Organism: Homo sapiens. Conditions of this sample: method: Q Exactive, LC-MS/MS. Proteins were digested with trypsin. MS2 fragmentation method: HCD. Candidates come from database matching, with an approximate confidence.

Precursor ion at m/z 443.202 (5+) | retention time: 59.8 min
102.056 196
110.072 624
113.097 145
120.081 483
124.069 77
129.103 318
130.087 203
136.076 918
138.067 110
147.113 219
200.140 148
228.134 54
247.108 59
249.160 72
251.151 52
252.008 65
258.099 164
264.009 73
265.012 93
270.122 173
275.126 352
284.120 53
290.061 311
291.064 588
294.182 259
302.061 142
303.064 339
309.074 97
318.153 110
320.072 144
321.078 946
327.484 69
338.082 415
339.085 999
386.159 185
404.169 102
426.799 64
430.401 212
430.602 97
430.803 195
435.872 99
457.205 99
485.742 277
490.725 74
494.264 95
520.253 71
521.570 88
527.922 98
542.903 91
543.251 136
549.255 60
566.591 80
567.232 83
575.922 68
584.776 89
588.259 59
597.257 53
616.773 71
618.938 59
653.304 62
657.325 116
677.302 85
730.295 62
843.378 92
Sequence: HHEYYLHM(ox)DGRGNYEFK - very strong, 99%
Calculated mass: 2210.9592 Da
Intensity explained: 48%
Species: Homo sapiens
Measured neutral mass: 2210.974 Da
Labelled peaks: E immonium (102.06), H immonium (110.07), F immonium (120.08), y1-18 (129.10), y1-17 (130.09), Y immonium (136.08), b2(2+) (138.07), y1 (147.11), b2 (275.13), b4(2+) (284.12), y2 (294.18), b7(3+) (327.48), b3-18 (386.16), b3 (404.17), parent-64(5+) (430.40), parent-64(5+) isotope (430.60), parent-64(5+) 2nd isotope (430.80), y11(3+) (457.21), y8(2+) (485.74), b7(2+) (490.73), b13(3+) (542.90), y9(2+) (543.25), y13(3+) (549.26), b4 (567.23), y10-64(2+) (584.78), b14(3+) (597.26), y10(2+) (616.77), b5 (730.30), b6 (843.38)